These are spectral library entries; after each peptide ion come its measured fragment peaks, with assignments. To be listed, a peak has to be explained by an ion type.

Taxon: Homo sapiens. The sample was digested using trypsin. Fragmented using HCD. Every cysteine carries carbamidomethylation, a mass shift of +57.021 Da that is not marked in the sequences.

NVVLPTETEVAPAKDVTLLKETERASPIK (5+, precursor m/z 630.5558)
#1 peak_mz:186.124, intensity:1.00, ion:a2
#2 peak_mz:214.119, intensity:0.51, ion:b2
#3 peak_mz:998.576, intensity:0.45, ion:y18(2+)
#4 peak_mz:129.102, intensity:0.36, ion:y1-H2O
#5 peak_mz:313.187, intensity:0.34, ion:b3
#6 peak_mz:1034.096, intensity:0.28, ion:y19(2+)
#7 peak_mz:185.165, intensity:0.24, ion:int VL-CO
#8 peak_mz:666.388, intensity:0.24, ion:y18(3+) M+1
#9 peak_mz:908.495, intensity:0.23, ion:y25(3+)
#10 peak_mz:850.485, intensity:0.19, ion:y15(2+)
#11 peak_mz:666.054, intensity:0.18, ion:y18(3+)
#12 peak_mz:147.113, intensity:0.18, ion:y1
#13 peak_mz:171.113, intensity:0.18, ion:int VA
#14 peak_mz:141.102, intensity:0.17, ion:int AP-CO
#15 peak_mz:799.450, intensity:0.17, ion:y22(3+)
#16 peak_mz:876.145, intensity:0.17, ion:y24(3+)
#17 peak_mz:169.097, intensity:0.15, ion:int AP
#18 peak_mz:1030.553, intensity:0.15, ion:y9
#19 peak_mz:231.098, intensity:0.13, ion:int TE
#20 peak_mz:914.533, intensity:0.12, ion:y16(2+)
#21 peak_mz:199.107, intensity:0.12, ion:int PT
#22 peak_mz:357.249, intensity:0.11, ion:y3
#23 peak_mz:1158.651, intensity:0.11, ion:y10
#24 peak_mz:579.828, intensity:0.11, ion:y10(2+)
#25 peak_mz:558.242, intensity:0.11, ion:int PTETE
#26 peak_mz:130.086, intensity:0.11, ion:y1-NH3
#27 peak_mz:213.160, intensity:0.10, ion:int VL
#28 peak_mz:689.733, intensity:0.10, ion:y19(3+)
#29 peak_mz:1083.629, intensity:0.09, ion:y20(2+)
#30 peak_mz:181.097, intensity:0.09, ion:int PT-H2O
Match confidence: very high

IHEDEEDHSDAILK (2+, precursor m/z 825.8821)
#1 peak_mz:251.149, intensity:1.00, ion:b2
#2 peak_mz:129.102, intensity:0.73, ion:y1-H2O
#3 peak_mz:639.746, intensity:0.64, ion:b11(2+)
#4 peak_mz:769.337, intensity:0.51, ion:y13(2+)
#5 peak_mz:110.071, intensity:0.40, ion:H immonium
#6 peak_mz:260.196, intensity:0.35, ion:y2
#7 peak_mz:1400.623, intensity:0.35, ion:y12
#8 peak_mz:380.192, intensity:0.30, ion:b3
#9 peak_mz:147.113, intensity:0.26, ion:y1
#10 peak_mz:1271.570, intensity:0.18, ion:y11
#11 peak_mz:223.155, intensity:0.12, ion:a2
#12 peak_mz:444.319, intensity:0.12, ion:y4
#13 peak_mz:696.282, intensity:0.11, ion:b12(2+)
#14 peak_mz:783.435, intensity:0.10, ion:y7
#15 peak_mz:130.086, intensity:0.10, ion:y1-NH3
#16 peak_mz:646.374, intensity:0.08, ion:y6
#17 peak_mz:1382.592, intensity:0.08, ion:y12-H2O
#18 peak_mz:1278.477, intensity:0.08, ion:b11
#19 peak_mz:604.224, intensity:0.08, ion:b10(2+)
#20 peak_mz:267.106, intensity:0.06, ion:int HE
#21 peak_mz:760.828, intensity:0.06, ion:y13-NH3(2+)
#22 peak_mz:630.740, intensity:0.06, ion:b11-H2O(2+)
Match confidence: very high

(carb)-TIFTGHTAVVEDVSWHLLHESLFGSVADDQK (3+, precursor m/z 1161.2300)
#1 peak_mz:258.145, intensity:1.00, ion:b2
#2 peak_mz:120.081, intensity:0.94, ion:F immonium
#3 peak_mz:129.103, intensity:0.75, ion:y1-H2O
#4 peak_mz:240.135, intensity:0.74, ion:b2-H2O
#5 peak_mz:275.172, intensity:0.67, ion:y2
#6 peak_mz:147.113, intensity:0.65, ion:y1
#7 peak_mz:1432.681, intensity:0.63, ion:y13
#8 peak_mz:966.460, intensity:0.59, ion:y9
#9 peak_mz:576.261, intensity:0.55, ion:y5
#10 peak_mz:819.389, intensity:0.50, ion:y8
#11 peak_mz:1155.581, intensity:0.43, ion:parent-NH3(3+)
#12 peak_mz:130.087, intensity:0.40, ion:y1-NH3
#13 peak_mz:1546.754, intensity:0.39, ion:b28(2+)
#14 peak_mz:971.498, intensity:0.39, ion:b9
#15 peak_mz:1295.619, intensity:0.38, ion:y12
#16 peak_mz:390.199, intensity:0.38, ion:y3
#17 peak_mz:1166.580, intensity:0.37, ion:y11
#18 peak_mz:700.339, intensity:0.37, ion:b6
#19 peak_mz:505.226, intensity:0.34, ion:y4
#20 peak_mz:801.385, intensity:0.34, ion:b7
#21 peak_mz:1545.754, intensity:0.34, ion:y14
#22 peak_mz:1391.700, intensity:0.33, ion:y25(2+)
#23 peak_mz:159.092, intensity:0.33, ion:W immonium
Match confidence: high

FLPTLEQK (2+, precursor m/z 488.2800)
#1 peak_mz:715.398, intensity:1.00, ion:y6
#2 peak_mz:233.165, intensity:0.76, ion:a2
#3 peak_mz:358.203, intensity:0.70, ion:y6(2+)
#4 peak_mz:120.081, intensity:0.65, ion:F immonium
#5 peak_mz:183.149, intensity:0.26, ion:int LP-CO
#6 peak_mz:618.346, intensity:0.26, ion:y5
#7 peak_mz:211.144, intensity:0.17, ion:int LP
#8 peak_mz:517.299, intensity:0.17, ion:y4
#9 peak_mz:129.102, intensity:0.17, ion:y1-H2O
#10 peak_mz:147.113, intensity:0.16, ion:y1
#11 peak_mz:441.234, intensity:0.12, ion:int PTLE
#12 peak_mz:261.159, intensity:0.12, ion:b2
#13 peak_mz:275.171, intensity:0.11, ion:y2
#14 peak_mz:258.144, intensity:0.09, ion:y2-NH3
#15 peak_mz:199.108, intensity:0.08, ion:int PT
#16 peak_mz:386.203, intensity:0.08, ion:y3-H2O
#17 peak_mz:130.086, intensity:0.08, ion:y1-NH3
#18 peak_mz:569.292, intensity:0.08, ion:int PTLEQ
#19 peak_mz:697.390, intensity:0.07, ion:y6-H2O
#20 peak_mz:404.213, intensity:0.06, ion:y3
#21 peak_mz:171.113, intensity:0.06, ion:int PT-CO
#22 peak_mz:257.162, intensity:0.05, ion:y2-H2O
#23 peak_mz:181.097, intensity:0.05, ion:int PT-H2O
Match confidence: high

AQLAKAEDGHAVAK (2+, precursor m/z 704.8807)
#1 peak_mz:200.103, intensity:1.00, ion:b2
#2 peak_mz:313.187, intensity:0.51, ion:b3
#3 peak_mz:511.257, intensity:0.49, ion:b10(2+)
#4 peak_mz:897.442, intensity:0.47, ion:y9
#5 peak_mz:546.775, intensity:0.40, ion:b11(2+)
#6 peak_mz:129.102, intensity:0.30, ion:y1-H2O
#7 peak_mz:1025.538, intensity:0.26, ion:y10
#8 peak_mz:183.076, intensity:0.25, ion:b2-NH3
#9 peak_mz:1096.575, intensity:0.24, ion:y11
#10 peak_mz:582.337, intensity:0.21, ion:y6
#11 peak_mz:218.150, intensity:0.19, ion:y2
#12 peak_mz:826.405, intensity:0.17, ion:y8
#13 peak_mz:879.431, intensity:0.14, ion:y9-H2O
#14 peak_mz:200.139, intensity:0.14, ion:y2-H2O
#15 peak_mz:1209.661, intensity:0.14, ion:y12
#16 peak_mz:596.309, intensity:0.13, ion:b12(2+)
#17 peak_mz:388.255, intensity:0.13, ion:y4
#18 peak_mz:317.219, intensity:0.11, ion:y3
#19 peak_mz:384.224, intensity:0.10, ion:b4
#20 peak_mz:147.113, intensity:0.10, ion:y1
#21 peak_mz:513.272, intensity:0.09, ion:y10(2+)
#22 peak_mz:697.363, intensity:0.09, ion:y7
#23 peak_mz:808.393, intensity:0.09, ion:y8-H2O
#24 peak_mz:1092.543, intensity:0.07, ion:b11
#25 peak_mz:605.333, intensity:0.06, ion:y12(2+)
#26 peak_mz:884.447, intensity:0.06, ion:b9
#27 peak_mz:548.792, intensity:0.06, ion:y11(2+)
Match confidence: very high